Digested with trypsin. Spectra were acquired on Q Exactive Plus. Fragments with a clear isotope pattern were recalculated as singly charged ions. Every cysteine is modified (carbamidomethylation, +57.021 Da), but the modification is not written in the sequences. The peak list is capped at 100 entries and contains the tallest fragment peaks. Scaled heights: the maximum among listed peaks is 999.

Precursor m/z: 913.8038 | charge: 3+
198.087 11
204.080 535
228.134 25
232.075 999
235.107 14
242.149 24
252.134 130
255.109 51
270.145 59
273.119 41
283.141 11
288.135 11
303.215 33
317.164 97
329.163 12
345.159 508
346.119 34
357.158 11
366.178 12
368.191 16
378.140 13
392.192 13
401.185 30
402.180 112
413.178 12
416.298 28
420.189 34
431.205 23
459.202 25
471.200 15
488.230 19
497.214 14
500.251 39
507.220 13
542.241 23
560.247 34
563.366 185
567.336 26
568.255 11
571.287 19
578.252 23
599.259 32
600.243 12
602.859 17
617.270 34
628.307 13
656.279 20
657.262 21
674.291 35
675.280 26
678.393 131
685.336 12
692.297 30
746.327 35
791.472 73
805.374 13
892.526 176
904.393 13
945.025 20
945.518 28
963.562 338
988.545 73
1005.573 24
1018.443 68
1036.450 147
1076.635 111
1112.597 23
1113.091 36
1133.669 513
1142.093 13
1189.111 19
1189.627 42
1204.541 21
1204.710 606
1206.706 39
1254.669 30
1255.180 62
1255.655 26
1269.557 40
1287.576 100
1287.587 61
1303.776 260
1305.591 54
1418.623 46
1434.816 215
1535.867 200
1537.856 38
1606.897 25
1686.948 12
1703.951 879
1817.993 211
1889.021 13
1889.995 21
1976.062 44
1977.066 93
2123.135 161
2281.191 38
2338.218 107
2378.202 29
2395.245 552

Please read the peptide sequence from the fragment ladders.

Precursor (3+) at m/z 913.8038: neutral mass 2738.390 Da.

y ladder, read from the C-terminal end, beginning with water plus a proton (19.018):
y2 303.215: +284.197 = a gap (could be K + R, in either order)
y3 416.298: +113.083 = L/I
y4 563.366: +147.068 = F
y5 678.393: +115.027 = D
y6 791.472: +113.079 = L/I
y7 892.526: +101.054 = T
y8 963.562: +71.036 = A
y9 1076.635: +113.073 = L/I
y10 1133.669: +57.034 = G
y11 1204.710: +71.041 = A
y12 1303.776: +99.066 = V
y13 1434.816: +131.040 = M
y14 1535.867: +101.051 = T
y15 1606.897: +71.030 = A
y16 1703.951: +97.054 = P
y17 1817.993: +114.042 = N
y18 1889.021: +71.028 = A
y19 1976.062: +87.041 = S
y20 2123.135: +147.073 = F
y22 2281.191: +158.056 = a gap (could be A + S, or G + T, in either order)
y23 2338.218: +57.027 = G
y24 2395.245: +57.027 = G
Taking the last y ion from MH+ leaves 344.15 = a gap of unknown composition

b ladder from the N-terminus, baseline proton = 1.007:
b2 232.075: +231.068 = a gap (could be A + C(+57.02), in either order)
b3 345.159: +113.084 = L/I
b4 402.180: +57.021 = G
b5 459.202: +57.022 = G
b7 617.270: +158.068 = a gap (could be A + S, or G + T, in either order)
b 1036.450: +419.180 = a gap of unknown composition
b 1204.541: +168.091 = a gap (could be A + P, in either order)
b 1305.591: +101.050 = T

These steps get as far as {231.068}LGG{158.068}FSANPATMVAGLATLDFL{284.197}, leaving the gaps open. L stands for leucine or isoleucine, which have the same mass.

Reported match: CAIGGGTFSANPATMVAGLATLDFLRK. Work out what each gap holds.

The gap of 231.068 is C(+57.02)A, calculated 231.068.
The gap of 158.068 is GT, calculated 158.069.
The gap of 284.197 is RK, calculated 284.196.
Its calculated mass is 2738.388 Da, and the precursor gives 2738.390.

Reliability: near certain, 99%
Labelled peaks: 303.215 (y_2+ +RK); 416.298 (y_3+ +L); 563.366 (y_4+ +F); 678.393 (y_5+ +D); 791.472 (y_6+ +L); 892.526 (y_7+ +T); 963.562 (y_8+ +A); 1076.635 (y_9+ +L); 1133.669 (y_10+ +G); 567.336 (y_10++); 1204.710 (y_11+ +A); 602.859 (y_11++); 1303.776 (y_12+ +V); 1434.816 (y_13+ +M); 1535.867 (y_14+ +T); 1606.897 (y_15+ +A); 1703.951 (y_16+ +P); 1817.993 (y_17+ +N); 1889.021 (y_18+ +A); 945.025 (y_18++); 1976.062 (y_19+ +S); 988.545 (y_19++); 2123.135 (y_20+ +F); 1112.597 (y_21++ +T); 2281.191 (y_22+ +G); 2338.218 (y_23+ +G); 2395.245 (y_24+ +G); 1254.669 (y_25++ +I); 232.075 (b_2+ +CA); 345.159 (b_3+ +I); 402.180 (b_4+ +G); 459.202 (b_5+ +G); 617.270 (b_7+ +GT); 1036.450 (b_11+); 1204.541 (b_13+ +PA); 1305.591 (b_14+ +T); 2378.202 (y_24-NH3+); 1189.111 (y_24-H2O++); 599.259 (b_7-H2O+); 746.327 (b_8-H2O+); 904.393 (b_10-H2O+); 1018.443 (b_11-H2O+); 1287.576 (b_14-H2O+); 1418.623 (b_15-H2O+); 204.080 (a_2+); 317.164 (a_3+); 431.205 (a_5+); 228.134 (int. IGG); 235.107 (int. FS); 242.149 (int. AIG); 252.134 (int. PAT-H2O); 255.109 (int. SAN-H2O); 270.145 (int. PAT); 273.119 (int. SAN); 283.141 (int. ANP); 401.185 (int. PATM); 420.189 (int. FSAN); 500.251 (int. PATMV); 571.287 (int. PATMVA); 1113.091 (y_21++ 13C); 1255.180 (y_25++ 13C); 1977.066 (y_19+ 13C)